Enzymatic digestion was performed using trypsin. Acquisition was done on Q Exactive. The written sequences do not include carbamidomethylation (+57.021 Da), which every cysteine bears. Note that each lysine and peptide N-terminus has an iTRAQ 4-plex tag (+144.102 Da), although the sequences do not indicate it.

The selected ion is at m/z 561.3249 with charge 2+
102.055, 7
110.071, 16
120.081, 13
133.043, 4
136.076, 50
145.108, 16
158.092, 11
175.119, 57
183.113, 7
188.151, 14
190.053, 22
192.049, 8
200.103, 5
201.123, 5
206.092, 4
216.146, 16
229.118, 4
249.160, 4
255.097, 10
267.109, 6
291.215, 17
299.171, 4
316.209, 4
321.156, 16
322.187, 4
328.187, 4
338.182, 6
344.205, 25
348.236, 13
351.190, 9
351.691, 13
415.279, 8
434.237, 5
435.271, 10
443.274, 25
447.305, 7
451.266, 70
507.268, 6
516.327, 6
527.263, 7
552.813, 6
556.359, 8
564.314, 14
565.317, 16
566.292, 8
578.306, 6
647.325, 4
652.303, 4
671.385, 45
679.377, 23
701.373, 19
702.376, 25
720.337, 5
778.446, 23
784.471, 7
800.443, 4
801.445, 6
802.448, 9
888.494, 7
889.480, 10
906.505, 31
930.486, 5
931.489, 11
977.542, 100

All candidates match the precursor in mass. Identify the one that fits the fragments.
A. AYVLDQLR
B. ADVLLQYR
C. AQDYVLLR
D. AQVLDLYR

The answer is D, AQVLDLYR.

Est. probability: 99%
Peak labels: {"136.076": "immonium Y", "145.108": "cleaved tag", "158.092": "y1-NH3", "175.119": "y1", "188.151": "a1", "201.123": "int(LD-CO)", "216.146": "b1", "229.118": "int(LD)", "316.209": "a2", "321.156": "y2-NH3", "328.187": "int(VLD)", "338.182": "y2", "344.205": "b2", "415.279": "a3", "434.237": "y3-NH3", "443.274": "b3", "451.266": "y3", "552.813": "p-NH3++", "556.359": "b4", "566.292": "y4", "671.385": "b5", "679.377": "y5", "778.446": "y6", "784.471": "b6", "888.494": "y7-H2O", "889.480": "y7-NH3", "906.505": "y7"}